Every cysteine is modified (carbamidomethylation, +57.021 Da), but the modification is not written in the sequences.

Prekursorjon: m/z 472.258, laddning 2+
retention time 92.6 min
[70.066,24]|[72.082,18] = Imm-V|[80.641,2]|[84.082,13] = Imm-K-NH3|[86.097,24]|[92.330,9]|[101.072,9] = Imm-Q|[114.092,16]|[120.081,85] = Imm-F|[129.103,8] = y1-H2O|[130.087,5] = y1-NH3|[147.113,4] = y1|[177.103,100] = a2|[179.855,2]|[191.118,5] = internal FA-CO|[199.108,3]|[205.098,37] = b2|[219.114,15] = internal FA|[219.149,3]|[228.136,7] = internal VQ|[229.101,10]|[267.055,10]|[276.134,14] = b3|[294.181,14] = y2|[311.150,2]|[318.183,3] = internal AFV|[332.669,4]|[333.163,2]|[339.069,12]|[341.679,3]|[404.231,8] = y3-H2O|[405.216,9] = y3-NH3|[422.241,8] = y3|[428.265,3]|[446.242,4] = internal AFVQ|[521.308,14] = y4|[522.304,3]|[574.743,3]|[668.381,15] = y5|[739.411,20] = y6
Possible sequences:
1. GFAFVQFK, 0.99
Mods: none | Theoretical neutral mass: 942.4963 Da | Bonds covered: 6 of 7 | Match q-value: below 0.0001 | Source protein: RNA-binding protein 28 (Rbm28, Q8CGC6) | Position in protein: 155-162 | Taxon: Mus musculus | Neutral mass: 942.501 Da | Order not shown by the fragments: G1-F2

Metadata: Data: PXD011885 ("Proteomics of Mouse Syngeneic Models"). The biological material was derived from Mus musculus. Ten commonly used mouse syngeneic tumor models were characterised by proteomics, alongside genomics and transcriptomics, to compare them with human tumors for immuno-oncology model selection. Cells grown in vitro and tumors grown in immunocompetent strain-matched mice were split into membrane-enriched and soluble fractions. These runs are membrane fractions, one per model. The sample: strain: EL4; tumor type: T cell lymphoma; extract: membrane-enriched fraction. Digested with trypsin. Instrument: Q Exactive; fragmentation: HCD.